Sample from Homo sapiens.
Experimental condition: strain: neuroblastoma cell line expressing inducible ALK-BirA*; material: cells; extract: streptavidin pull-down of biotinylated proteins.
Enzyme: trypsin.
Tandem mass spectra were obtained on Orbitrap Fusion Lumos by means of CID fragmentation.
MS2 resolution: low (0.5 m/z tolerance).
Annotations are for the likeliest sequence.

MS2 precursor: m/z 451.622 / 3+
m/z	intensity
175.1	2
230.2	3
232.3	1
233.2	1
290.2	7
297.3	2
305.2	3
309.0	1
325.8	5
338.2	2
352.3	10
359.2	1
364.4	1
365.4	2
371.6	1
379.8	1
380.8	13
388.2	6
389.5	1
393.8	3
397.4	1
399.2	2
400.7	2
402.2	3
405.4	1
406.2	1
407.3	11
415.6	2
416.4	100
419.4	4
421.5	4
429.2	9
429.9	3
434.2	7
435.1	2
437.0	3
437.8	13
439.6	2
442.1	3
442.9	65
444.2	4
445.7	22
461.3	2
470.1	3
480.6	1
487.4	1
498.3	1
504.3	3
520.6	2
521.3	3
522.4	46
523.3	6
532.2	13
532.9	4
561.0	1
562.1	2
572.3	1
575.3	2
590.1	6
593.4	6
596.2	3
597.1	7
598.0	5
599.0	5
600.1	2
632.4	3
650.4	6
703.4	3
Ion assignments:
| m/z | ion |
|---|---|
| 522.4 | y(2)+ |
| 593.4 | y(3)+ |
| 650.4 | y(4)+ |
| 325.8 | y(4)++ |
| 632.4 | b(4)+ |
| 703.4 | b(5)+ |
| 352.3 | b(5)++ |
| 380.8 | b(6)++ |
| 416.4 | b(7)++ |
| 407.3 | b(7)-H2O++ |
| 442.9 | b(8)-H2O++ |
| 445.7 | precursor-H2O+++ |
| 523.3 | y(2)+ 13C |
Likeliest peptide: K(+304.21)AAGAGAAK(+304.21)
P(correct): 0.40
Could also be: (+304.21)-KAAGAGAAK(+304.21), probability 0.20; none of these, probability 0.40
Measured neutral mass: 1351.844 Da